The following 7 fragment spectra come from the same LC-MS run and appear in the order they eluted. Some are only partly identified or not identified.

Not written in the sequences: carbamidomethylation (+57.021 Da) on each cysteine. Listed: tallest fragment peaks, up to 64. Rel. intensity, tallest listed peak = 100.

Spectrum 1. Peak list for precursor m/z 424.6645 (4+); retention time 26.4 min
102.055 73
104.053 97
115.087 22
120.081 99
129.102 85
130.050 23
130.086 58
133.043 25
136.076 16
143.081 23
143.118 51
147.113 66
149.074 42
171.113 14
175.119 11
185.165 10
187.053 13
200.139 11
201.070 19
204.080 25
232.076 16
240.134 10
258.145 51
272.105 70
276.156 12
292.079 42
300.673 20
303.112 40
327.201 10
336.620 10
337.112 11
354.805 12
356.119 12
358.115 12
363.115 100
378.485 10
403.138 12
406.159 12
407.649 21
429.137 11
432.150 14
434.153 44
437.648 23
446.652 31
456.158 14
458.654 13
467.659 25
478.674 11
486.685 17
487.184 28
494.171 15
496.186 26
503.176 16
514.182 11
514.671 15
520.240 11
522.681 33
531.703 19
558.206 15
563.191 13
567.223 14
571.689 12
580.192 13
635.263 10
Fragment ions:
102.055  imm(E)
104.053  imm(M)
115.087  int. AA-CO
120.081  imm(F)
129.102  y1-H2O
130.086  y1-NH3
133.043  imm(C(cam))
143.081  int. AA
143.118  int. AV-CO
147.113  y1
171.113  int. AV
204.080  int. CA-CO
232.076  int. CA
258.145  y2-H2O
276.156  y2
292.079  b2
303.112  int. CAA
336.620  y5-H2O^2+
337.112  y5-NH3^2+
363.115  b3
403.138  y6^2+
432.150  int. CAAE
434.153  b4
437.648  y7-H2O^2+
446.652  y7^2+
487.184  y8-H2O^2+
496.186  y8^2+
520.240  y4-NH3
531.703  y9^2+
563.191  b5
567.223  y10^2+
Suggested sequence: MCAAEAAVSDDNFEK and a potassium ion in place of a proton (+37.956 Da), position not fixed by the fragments - 90%
Taxon: Salmo salar; Measured neutral mass: 1694.629 Da

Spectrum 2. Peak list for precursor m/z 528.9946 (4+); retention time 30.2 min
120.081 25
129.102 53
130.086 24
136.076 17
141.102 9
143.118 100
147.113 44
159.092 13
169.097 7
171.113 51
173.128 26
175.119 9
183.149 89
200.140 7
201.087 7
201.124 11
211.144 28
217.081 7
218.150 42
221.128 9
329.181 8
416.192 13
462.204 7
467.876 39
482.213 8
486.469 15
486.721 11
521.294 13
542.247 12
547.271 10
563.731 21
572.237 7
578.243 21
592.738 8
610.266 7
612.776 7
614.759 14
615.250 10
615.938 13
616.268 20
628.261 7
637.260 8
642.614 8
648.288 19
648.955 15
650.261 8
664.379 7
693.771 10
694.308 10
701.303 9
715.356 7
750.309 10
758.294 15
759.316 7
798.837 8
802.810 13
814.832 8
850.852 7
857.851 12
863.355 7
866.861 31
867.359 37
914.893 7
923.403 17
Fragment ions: none
Suggested sequence: no reliable match
Measured neutral mass: 2111.949 Da

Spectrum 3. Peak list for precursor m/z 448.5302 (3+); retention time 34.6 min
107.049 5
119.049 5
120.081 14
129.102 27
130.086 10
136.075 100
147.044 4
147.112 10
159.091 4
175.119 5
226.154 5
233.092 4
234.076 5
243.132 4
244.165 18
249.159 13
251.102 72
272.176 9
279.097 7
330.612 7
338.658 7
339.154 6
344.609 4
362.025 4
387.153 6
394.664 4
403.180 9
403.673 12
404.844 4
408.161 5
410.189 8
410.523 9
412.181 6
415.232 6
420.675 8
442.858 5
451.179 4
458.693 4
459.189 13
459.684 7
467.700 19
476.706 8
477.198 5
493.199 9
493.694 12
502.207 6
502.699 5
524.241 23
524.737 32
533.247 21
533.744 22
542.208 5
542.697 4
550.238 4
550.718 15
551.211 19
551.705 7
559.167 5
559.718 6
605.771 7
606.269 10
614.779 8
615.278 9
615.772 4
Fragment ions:
129.102  y1-H2O
130.086  y1-NH3
136.075  imm(Y)
147.112  y1
226.154  y2-H2O
243.132  int. EL
244.165  y2
251.102  a2
279.097  b2
410.189  y10^3+
410.523  y10^3+ isotope
415.232  y4
442.858  precursor-NH3^3+
467.700  y8-H2O^2+
476.706  y8^2+
524.241  y9-H2O^2+
524.737  y9-NH3^2+
533.247  y9^2+
533.744  y9^2+ isotope
559.167  b4
605.771  y10-H2O^2+
606.269  y10-NH3^2+
614.779  y10^2+
615.278  y10^2+ isotope
Suggested sequence: DYIEELQGNPK, carrying a calcium ion in place of two protons (+37.947 Da) at an undetermined site - 90%
Measured neutral mass: 1342.569 Da

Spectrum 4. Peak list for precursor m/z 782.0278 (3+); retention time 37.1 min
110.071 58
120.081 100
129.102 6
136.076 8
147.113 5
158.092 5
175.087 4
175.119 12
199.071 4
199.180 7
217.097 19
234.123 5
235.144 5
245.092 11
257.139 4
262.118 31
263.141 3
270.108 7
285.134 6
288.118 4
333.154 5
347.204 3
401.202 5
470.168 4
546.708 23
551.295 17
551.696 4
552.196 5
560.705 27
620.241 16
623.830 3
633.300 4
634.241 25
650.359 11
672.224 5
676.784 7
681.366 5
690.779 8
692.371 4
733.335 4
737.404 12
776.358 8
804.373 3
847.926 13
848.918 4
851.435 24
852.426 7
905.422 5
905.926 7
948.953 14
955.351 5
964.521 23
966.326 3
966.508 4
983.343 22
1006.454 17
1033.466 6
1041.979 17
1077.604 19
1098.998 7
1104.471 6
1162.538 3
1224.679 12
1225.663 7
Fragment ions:
110.071  imm(H)
120.081  imm(F)
158.092  y1-NH3
175.119  y1
234.123  a2
245.092  b2-NH3
257.139  int. HF-CO
262.118  b2
285.134  int. HF
333.154  b3
347.204  y3
551.295  y5
551.696  b10-H2O^2+
552.196  b10-NH3^2+
560.705  b10^2+
634.241  b11^2+
650.359  y6
672.224  b6
681.366  y12^2+
690.779  b12^2+
737.404  y7
776.358  precursor-NH3^3+
851.435  y8
905.422  y16^2+
905.926  y16^2+ isotope
948.953  y17^2+
955.351  a9
964.521  y9
966.326  b9-NH3
983.343  b9
1006.454  y18^2+
1033.466  y19-NH3^2+
1041.979  y19^2+
1077.604  y10
1098.998  y20^2+
1224.679  y11
Suggested sequence: FNADSDSSHHFILNSVGFATR with a sodium ion in place of a proton (+21.982 Da) (unlocalised) - 90%
Taxon: Salmo salar; Measured neutral mass: 2343.062 Da

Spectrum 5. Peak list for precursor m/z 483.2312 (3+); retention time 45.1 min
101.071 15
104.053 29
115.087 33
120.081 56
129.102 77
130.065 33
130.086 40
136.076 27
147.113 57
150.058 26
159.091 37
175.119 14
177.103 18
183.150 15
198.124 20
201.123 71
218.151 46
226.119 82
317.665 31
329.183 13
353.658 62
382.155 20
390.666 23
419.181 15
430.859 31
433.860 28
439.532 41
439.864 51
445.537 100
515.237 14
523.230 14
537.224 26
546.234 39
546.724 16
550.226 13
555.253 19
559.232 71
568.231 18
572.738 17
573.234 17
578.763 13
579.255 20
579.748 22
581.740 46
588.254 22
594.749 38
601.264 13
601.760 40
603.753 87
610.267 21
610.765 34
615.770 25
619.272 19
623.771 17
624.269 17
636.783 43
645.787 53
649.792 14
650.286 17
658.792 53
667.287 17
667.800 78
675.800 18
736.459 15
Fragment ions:
101.071  imm(Q)
120.081  imm(F)
129.102  y1-H2O
130.086  y1-NH3
147.113  y1
183.150  a2
201.123  y2-NH3
218.151  y2
329.183  y3-H2O
445.537  y11^3+
546.234  y9-H2O^2+
555.253  y9^2+
610.267  y10-H2O^2+
610.765  y10-NH3^2+
619.272  y10^2+
658.792  y11-H2O^2+
667.800  y11^2+
Suggested sequence: IPQLTDFTFEAK plus a calcium ion in place of two protons (+37.947 Da), site not determined - 40%; another sequence or form - 60%
Measured neutral mass: 1446.672 Da

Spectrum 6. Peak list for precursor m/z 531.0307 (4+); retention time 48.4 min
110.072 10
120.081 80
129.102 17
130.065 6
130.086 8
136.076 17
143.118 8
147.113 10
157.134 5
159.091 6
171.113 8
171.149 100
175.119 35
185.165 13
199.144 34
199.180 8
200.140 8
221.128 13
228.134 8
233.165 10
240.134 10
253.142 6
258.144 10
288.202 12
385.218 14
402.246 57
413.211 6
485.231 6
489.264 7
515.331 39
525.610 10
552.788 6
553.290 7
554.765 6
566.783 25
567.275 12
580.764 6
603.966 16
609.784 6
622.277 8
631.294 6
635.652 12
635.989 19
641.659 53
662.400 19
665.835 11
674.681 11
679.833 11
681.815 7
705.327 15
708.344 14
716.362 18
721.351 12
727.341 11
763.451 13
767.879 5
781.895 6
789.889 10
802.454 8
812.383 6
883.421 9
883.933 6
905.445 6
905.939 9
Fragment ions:
120.081  imm(F)
143.118  int. LG-CO
171.113  int. LG
171.149  a2
175.119  y1
199.144  b2
200.140  int. IN-CO
228.134  int. IN
240.134  int. LGS-H2O
258.144  int. LGS
288.202  y2
385.218  y3-NH3
402.246  y3
515.331  y4
662.400  y5
727.341  y12^2+
763.451  y6
905.445  y16^2+
905.939  y16^2+ isotope
Suggested sequence: VVLGSLVPNSQPETFINIR with a calcium ion in place of two protons (+37.947 Da); the site is not settled - 90%
Taxon: Salmo salar; Measured neutral mass: 2120.094 Da

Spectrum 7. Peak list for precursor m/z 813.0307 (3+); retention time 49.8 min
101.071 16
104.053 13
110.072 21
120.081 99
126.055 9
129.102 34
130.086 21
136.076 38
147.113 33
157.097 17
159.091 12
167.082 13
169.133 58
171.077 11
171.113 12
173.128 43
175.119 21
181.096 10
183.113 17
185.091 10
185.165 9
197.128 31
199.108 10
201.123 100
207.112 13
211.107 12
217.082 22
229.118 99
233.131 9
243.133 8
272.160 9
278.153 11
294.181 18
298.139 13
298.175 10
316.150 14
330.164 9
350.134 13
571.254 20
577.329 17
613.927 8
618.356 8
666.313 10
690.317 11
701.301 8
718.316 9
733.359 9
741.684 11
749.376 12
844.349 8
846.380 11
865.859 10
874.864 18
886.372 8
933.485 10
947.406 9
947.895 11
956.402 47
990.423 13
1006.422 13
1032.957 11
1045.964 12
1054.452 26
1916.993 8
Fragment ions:
104.053  imm(M)
120.081  imm(F)
129.102  y1-H2O
130.086  y1-NH3
136.076  imm(Y)
147.113  y1
157.097  int. SP-CO
167.082  int. SP-H2O
171.113  int. TP-CO
181.096  int. TP-H2O
185.091  int. SP
197.128  y3^2+
199.108  int. TP
201.123  a2
211.107  b2-H2O
217.082  int. DT
229.118  b2
243.133  int. EL
294.181  y2
298.175  int. TPV
330.164  b3
577.329  y5
749.376  y7
865.859  y16-H2O^2+
874.864  y16^2+
947.406  y17-H2O^2+
947.895  y17-NH3^2+
956.402  y17^2+
1045.964  y19-NH3^2+
1054.452  y19^2+
Suggested sequence: IDTPVYTTDMAAELEGDSPVFK with a calcium ion in place of two protons (+37.947 Da); the site is not settled - 40%; another sequence or form - 60%
Measured neutral mass: 2436.070 Da

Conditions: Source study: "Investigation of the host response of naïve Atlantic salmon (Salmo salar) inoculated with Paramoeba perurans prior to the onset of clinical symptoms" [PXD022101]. The sample comes from Salmo salar. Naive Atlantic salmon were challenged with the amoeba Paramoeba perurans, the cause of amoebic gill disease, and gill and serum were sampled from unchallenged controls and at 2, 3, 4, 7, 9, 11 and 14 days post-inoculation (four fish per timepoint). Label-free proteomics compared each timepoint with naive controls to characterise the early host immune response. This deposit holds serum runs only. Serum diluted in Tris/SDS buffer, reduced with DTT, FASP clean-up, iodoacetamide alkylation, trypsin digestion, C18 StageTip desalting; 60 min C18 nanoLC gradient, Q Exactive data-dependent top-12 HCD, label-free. Recorded for this sample: material: blood serum. enzyme=trypsin. These are HCD spectra acquired on Q Exactive.